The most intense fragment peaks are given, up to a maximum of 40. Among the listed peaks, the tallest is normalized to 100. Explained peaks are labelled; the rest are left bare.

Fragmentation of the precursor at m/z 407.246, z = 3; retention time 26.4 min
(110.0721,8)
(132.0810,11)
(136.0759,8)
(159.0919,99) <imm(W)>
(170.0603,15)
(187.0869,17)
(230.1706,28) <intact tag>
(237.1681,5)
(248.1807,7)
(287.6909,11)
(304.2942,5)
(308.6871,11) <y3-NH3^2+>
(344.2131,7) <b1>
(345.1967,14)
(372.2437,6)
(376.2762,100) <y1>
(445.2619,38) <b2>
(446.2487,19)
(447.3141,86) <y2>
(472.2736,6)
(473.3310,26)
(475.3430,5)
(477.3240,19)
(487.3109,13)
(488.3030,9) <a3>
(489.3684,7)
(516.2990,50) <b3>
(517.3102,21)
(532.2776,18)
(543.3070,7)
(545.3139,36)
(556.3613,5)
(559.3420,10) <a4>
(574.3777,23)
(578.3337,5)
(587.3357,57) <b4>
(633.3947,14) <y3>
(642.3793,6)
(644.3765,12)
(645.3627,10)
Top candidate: (+229.16)-NTAAWAK(+229.16) (confidence 98%)
PTMs: a TMT 6/10/11-plex tag on the N-terminus and a TMT 6/10/11-plex tag on K7
Formula: C50[13C]8H92N12[15N]2O14
Monoisotopic mass: 1218.7127 Da
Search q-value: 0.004
Measured neutral mass: 1218.716 Da
Residues the ladder does not order: none

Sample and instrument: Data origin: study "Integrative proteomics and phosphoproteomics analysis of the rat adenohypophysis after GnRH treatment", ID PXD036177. Biological source: Rattus norvegicus. Sample details: material: adenohypophysis; multiplexed conditions: negative control and GnRH (gonadorelin) treated. For digestion, trypsin was used. For these measurements the instrument was Q Exactive HF and fragmentation was done by HCD.